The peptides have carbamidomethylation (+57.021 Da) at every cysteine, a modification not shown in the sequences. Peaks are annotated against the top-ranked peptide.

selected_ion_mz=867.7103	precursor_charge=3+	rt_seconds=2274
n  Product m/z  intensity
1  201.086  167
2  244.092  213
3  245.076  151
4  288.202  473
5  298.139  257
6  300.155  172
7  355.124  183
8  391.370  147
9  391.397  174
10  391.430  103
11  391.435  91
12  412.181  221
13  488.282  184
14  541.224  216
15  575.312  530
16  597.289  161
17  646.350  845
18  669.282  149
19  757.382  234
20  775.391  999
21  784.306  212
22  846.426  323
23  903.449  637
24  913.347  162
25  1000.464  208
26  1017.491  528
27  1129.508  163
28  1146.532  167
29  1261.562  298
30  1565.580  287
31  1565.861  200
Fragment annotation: 288.20 y2 +LR; 488.28 y4 +AE; 575.31 y5 +S; 646.35 y6 +A; 775.39 y7 +E; 846.43 y8 +A; 903.45 y9 +G; 1017.49 y10 +N; 1146.53 y11 +E; 1261.56 y12 +D; 300.16 b3 +VAE; 597.29 b6 +PAE; 757.38 y7-H2O; 1000.46 y10-NH3; 1129.51 y11-NH3; 201.09 AE internal; 244.09 EN internal; 245.08 DE internal; 298.14 AEP internal; 412.18 PAEN internal; 541.22 PAENE internal; 669.28 PAENEQ internal
Best hit: VAEPAENEQDEQDENGAEASAELR
Match probability: 0.99
Mods: none; Formula: C103H161N31O48; Calculated mass: 2600.1110 Da; Precursor error: -0.8 ppm; Bonds covered: 12 of 23; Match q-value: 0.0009; From protein: Moesin (MSN, Q2HJ49); Residues: 472-495; Neutral mass: 2600.109 Da; Cleavage: one end was not made by the enzyme; Order not fixed by the main ion series: V1-E3, P4-E6, N7-Q12, A21-E22, L23-R24

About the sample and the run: The sample was obtained from Bos taurus. Sample details: strain: TBL20 (BL20 infected with Theileria annulata Hissar); material: extracellular vesicles from culture supernatant; treatment: Theileria annulata infection; time: 12 hours conditioning; medium: RPMI with 20% EV-depleted fetal calf serum; extract: ultracentrifugation EV pellet, tryptic digest. Peptides were generated by digestion with trypsin. The mass spectrometer used for acquisition was Q Exactive.